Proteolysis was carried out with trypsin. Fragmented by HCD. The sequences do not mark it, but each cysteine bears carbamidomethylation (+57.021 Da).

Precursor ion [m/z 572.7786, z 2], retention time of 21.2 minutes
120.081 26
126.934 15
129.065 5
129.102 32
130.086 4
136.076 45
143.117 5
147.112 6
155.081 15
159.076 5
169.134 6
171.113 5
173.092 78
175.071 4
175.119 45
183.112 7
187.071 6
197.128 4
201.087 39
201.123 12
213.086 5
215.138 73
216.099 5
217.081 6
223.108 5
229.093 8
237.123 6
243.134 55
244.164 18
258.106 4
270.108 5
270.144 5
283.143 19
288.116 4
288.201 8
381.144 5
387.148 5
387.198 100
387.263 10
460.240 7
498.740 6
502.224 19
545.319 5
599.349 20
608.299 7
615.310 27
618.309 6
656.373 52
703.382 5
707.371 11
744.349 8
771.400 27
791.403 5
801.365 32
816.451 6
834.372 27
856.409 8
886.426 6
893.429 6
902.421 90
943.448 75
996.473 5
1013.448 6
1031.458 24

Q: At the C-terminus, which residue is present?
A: Arginine, i.e. R.

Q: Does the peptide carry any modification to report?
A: No.

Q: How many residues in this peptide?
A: The peptide has 10 residues.

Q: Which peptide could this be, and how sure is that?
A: IETGELDPDR
Chance of being right: 0.99
Alternatives: -

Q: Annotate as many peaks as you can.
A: [(175.119, "y1"), (387.198, "y3"), (502.224, "y4"), (615.310, "y5"), (744.349, "y6"), (801.365, "y7"), (902.421, "y8"), (1031.458, "y9"), (243.134, "b2"), (1013.448, "y9-H2O"), (215.138, "a2"), (270.108, "internal ETG-H2O"), (288.116, "internal ETG")]